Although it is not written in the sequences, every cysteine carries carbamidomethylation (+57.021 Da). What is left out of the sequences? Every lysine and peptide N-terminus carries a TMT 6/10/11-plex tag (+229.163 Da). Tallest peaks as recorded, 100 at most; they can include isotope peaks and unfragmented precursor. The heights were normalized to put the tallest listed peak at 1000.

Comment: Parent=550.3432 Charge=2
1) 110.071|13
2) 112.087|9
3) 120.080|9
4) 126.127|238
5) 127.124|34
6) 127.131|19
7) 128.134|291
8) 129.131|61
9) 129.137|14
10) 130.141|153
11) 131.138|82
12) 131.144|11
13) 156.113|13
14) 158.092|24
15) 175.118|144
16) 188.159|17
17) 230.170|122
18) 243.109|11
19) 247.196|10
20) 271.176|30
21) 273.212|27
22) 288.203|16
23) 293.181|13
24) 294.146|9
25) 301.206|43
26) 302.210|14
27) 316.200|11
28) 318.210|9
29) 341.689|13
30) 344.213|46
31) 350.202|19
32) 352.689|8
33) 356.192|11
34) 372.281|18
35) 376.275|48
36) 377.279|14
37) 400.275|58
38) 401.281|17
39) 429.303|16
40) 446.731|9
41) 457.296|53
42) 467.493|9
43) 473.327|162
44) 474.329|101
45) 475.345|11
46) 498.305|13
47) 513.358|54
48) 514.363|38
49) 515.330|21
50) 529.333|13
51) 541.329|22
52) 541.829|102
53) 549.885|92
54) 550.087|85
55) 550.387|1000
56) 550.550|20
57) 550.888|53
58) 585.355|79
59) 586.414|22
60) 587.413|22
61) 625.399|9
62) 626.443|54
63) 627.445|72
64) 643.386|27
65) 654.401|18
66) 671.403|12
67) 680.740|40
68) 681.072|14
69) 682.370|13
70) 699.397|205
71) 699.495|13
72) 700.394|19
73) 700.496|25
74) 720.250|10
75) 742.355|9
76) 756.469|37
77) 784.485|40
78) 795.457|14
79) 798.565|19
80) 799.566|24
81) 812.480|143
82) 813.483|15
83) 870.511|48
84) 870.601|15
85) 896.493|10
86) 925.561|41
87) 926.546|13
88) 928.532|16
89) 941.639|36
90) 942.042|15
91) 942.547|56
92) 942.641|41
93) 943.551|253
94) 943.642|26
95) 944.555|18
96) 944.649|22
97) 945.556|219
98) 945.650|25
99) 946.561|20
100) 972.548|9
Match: NLQNLLR (0.50); NIQNLLR (0.50)
Leucine and isoleucine cannot be told apart here.
Fragment assignments for the first candidate:
* 112.087 = R-17 immonium
* 126.127 = reporter
* 127.124 = reporter
* 127.131 = reporter
* 128.134 = reporter
* 129.131 = reporter
* 129.137 = reporter
* 130.141 = reporter
* 131.138 = reporter
* 131.144 = reporter
* 158.092 = y(1)-17
* 175.118 = y(1)
* 230.170 = intact tag
* 271.176 = y(2)-17
* 288.203 = y(2)
* 344.213 = b(1)
* 356.192 = int. LQN
* 429.303 = a(2)
* 457.296 = b(2)
* 498.305 = y(4)-17
* 515.330 = y(4)
* 541.829 = parent-17^2+
* 585.355 = b(3)
* 643.386 = y(5)
* 671.403 = a(4)
* 682.370 = b(4)-17
* 699.397 = b(4)
* 700.394 = b(4) iso1
* 756.469 = y(6)
* 784.485 = a(5)
* 795.457 = b(5)-17
* 812.480 = b(5)
* 813.483 = b(5) iso1
* 925.561 = b(6)

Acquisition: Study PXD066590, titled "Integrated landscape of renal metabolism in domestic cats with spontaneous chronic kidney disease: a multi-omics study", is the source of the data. The sample under study is from Felis catus. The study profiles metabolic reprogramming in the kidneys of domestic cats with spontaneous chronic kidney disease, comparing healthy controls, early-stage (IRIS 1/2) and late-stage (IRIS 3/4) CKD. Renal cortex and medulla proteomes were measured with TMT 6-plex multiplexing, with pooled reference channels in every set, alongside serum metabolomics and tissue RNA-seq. Sample conditions: material: kidney medulla. The proteins underwent trypsin digestion. The experiment used Orbitrap Fusion Lumos as its mass spectrometer.